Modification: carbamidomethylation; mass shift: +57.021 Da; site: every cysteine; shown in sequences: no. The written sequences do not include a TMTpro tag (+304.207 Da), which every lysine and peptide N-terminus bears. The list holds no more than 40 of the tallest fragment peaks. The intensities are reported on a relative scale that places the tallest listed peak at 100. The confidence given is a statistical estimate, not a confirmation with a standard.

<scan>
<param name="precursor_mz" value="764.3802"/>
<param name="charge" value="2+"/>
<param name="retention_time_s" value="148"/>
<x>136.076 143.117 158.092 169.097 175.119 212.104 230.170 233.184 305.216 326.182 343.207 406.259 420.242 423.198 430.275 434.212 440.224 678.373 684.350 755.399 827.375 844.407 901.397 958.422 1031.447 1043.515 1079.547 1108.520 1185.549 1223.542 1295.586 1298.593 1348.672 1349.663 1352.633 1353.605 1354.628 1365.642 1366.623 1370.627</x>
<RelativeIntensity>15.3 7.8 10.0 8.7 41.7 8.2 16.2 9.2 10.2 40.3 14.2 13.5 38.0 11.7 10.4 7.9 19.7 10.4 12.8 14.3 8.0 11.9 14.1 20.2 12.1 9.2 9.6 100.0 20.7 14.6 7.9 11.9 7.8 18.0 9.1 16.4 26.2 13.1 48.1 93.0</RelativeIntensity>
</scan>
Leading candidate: DYTGCGINPAR [secure, 99%]
Modified residues: only the fixed ones; Molecular formula: C58[13C]7H103N17[15N]2O21S; Cleavages seen: 6 of 10; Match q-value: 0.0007; Source protein: Aquaporin-1 (AQP1, P29972); Protein positions: 185-195; Peptide ends: one end was not made by the enzyme; Order not shown by the fragments: Y2-T3, G4-C5, I7-N8, P9-A10
Labelled peaks:
m/z 136.076: imm(Y)
m/z 158.092: y1-NH3
m/z 169.097: internal-PA
m/z 175.119: y1
m/z 212.104: internal-NP
m/z 305.216: cleaved tag
m/z 326.182: y3-NH3
m/z 343.207: y3
m/z 420.242: b1
m/z 440.224: y4-NH3
m/z 684.350: b3
m/z 827.375: y8-NH3
m/z 844.407: y8
m/z 901.397: b5
m/z 958.422: b6
m/z 1108.520: y10
m/z 1185.549: b8

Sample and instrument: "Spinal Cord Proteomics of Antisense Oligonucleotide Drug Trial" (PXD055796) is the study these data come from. The biological material was derived from Homo sapiens. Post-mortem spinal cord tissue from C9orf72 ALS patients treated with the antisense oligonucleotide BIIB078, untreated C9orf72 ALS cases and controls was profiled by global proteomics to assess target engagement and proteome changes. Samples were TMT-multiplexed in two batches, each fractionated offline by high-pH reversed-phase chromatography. Sample conditions: run type: fraction series; material: spinal cord tissue; extract: high-pH reversed-phase peptide fraction; fraction: 60. Protease: trypsin. Spectra from Orbitrap Astral, fragmentation method HCD.